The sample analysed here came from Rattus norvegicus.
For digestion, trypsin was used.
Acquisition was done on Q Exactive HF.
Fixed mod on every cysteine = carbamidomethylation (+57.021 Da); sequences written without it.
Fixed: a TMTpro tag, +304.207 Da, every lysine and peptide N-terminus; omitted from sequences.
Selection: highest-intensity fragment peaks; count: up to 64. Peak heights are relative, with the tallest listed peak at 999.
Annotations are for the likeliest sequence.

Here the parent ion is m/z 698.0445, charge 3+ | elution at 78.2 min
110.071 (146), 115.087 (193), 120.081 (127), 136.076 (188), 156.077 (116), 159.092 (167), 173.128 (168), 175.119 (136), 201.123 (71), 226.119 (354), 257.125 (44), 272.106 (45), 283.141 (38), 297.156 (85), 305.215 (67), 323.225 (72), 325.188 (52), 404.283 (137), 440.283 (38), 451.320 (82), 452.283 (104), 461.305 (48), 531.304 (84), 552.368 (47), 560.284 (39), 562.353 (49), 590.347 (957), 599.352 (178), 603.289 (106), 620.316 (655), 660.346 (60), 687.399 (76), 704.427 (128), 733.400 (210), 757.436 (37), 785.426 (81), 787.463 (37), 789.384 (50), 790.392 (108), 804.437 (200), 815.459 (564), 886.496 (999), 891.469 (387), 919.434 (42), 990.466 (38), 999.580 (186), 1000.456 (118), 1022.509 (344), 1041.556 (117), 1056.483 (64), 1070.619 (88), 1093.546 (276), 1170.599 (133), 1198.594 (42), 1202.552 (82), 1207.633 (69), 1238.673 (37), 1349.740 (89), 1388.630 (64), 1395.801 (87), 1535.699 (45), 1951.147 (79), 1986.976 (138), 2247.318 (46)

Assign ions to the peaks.
- b6, 886.496
- b3, 590.347
- y6, 620.316
- b5, 815.459
- y9, 891.469
- int. PQ, 226.119
- y10, 1022.509
- y11, 1093.546
- y7, 733.400
- y8, 804.437
- immonium Y, 136.076
- b7, 999.580
- b1, 404.283
- y1, 175.119
- y6-17, 603.289
- b8, 1070.619
- int. PQA, 297.156
- b4, 687.399
- intact tag, 305.215
- a3, 562.353
- b2, 461.305
- int. PGAG, 283.141
- a5, 787.463

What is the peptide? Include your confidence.
VGEPQALAMSAIPGAGYR, 0.99

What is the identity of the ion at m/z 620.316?
m/z 620.316 represents y6, namely the last 6 residues (PGAGYR), charge 1+.